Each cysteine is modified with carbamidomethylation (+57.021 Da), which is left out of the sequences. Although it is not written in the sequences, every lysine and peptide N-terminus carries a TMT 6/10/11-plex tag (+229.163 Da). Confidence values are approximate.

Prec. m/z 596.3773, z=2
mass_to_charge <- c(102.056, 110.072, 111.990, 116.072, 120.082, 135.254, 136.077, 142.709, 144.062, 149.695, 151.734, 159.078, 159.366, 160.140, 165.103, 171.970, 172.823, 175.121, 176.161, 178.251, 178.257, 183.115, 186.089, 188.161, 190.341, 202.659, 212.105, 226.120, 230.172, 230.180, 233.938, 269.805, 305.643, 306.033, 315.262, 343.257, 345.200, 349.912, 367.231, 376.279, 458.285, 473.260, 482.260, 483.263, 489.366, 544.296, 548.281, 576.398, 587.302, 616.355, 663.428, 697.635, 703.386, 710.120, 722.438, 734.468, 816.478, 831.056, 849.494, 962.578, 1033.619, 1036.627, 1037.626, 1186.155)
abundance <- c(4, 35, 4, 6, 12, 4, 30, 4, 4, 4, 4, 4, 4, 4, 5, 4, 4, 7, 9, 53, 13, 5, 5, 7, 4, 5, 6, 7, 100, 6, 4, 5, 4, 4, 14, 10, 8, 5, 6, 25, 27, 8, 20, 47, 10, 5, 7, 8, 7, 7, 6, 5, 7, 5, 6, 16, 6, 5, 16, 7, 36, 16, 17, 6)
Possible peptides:
  IDASSLK, 99%
Mods: only the fixed ones; Chemical formula: C47[13C]8H96N10[15N]2O16; Precursor mass error: +10.4 ppm; Matched intensity: 34%; Backbone bonds with an ion: 6 of 6; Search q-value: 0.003; Source protein: Abortive phage infection protein C-terminal domain-containing protein (Dhaf_2826, B8FXD1); Residues: 202-208; Taxon: Desulfitobacterium hafniense; Termini: one end was not made by the enzyme
Annotated peaks: intact tag 230.172 | a1 315.262 | b1 343.257 | y1 376.279 | b2 458.285 | y2 489.366 | y3 576.398 | b4 616.355 | y4 663.428 | b5 703.386 | y5 734.468 | b6 816.478 | y6 849.494

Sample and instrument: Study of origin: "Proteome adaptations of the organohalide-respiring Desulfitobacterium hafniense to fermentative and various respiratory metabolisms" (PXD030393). The sample is from Desulfitobacterium hafniense DCB-2. Sample details: strain: DCB-2; material: cells; extract: OFF-Gel peptide fraction; fraction: 04. Digest: trypsin. The instrument was Orbitrap Fusion Lumos, and the fragmentation method was HCD.